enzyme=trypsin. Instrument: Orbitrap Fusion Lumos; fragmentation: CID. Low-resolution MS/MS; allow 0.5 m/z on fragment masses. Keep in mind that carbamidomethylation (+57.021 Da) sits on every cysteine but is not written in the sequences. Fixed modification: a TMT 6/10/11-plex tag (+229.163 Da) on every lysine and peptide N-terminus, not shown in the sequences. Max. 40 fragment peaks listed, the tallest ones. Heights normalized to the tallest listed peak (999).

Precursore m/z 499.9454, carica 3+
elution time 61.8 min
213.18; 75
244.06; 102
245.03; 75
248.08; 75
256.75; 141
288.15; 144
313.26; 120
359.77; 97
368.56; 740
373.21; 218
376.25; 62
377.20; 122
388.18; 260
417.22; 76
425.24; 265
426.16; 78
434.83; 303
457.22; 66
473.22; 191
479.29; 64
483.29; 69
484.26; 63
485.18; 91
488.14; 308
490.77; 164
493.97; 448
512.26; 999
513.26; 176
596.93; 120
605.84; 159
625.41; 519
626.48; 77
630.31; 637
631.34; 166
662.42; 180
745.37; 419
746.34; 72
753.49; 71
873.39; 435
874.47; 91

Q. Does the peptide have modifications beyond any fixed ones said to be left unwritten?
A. No.

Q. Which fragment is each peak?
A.
288.15,y2 +LR
425.24,y3 +H
213.18,y3++
512.26,y4 +S
256.75,y4++
625.41,y5 +L
313.26,y5++
753.49,y6 +Q
377.20,y6++
434.83,y7++ +D
388.18,b2 +GT
630.31,b4 +LE
745.37,b5 +D
373.21,b5++
873.39,b6 +Q
605.84,b9++ +LSH
662.42,b10++ +L
483.29,b3-H2O
596.93,b9-H2O++
473.22,a3
485.18,b7-H2O++ or b7-NH3++
426.16,y3 M+1
513.26,y4 M+1
626.48,y5 M+1
631.34,b4 M+1
746.34,b5 M+1
874.47,b6 M+1

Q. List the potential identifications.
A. GTLEDQLSHLR
Estimated probability: 99%

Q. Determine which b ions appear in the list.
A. b2, b4, b5, b6, b9 and b10.

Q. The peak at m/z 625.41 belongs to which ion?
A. m/z 625.41: y5, the last 5 residues (LSHLR), charge 1+.

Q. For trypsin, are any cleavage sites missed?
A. No missed sites.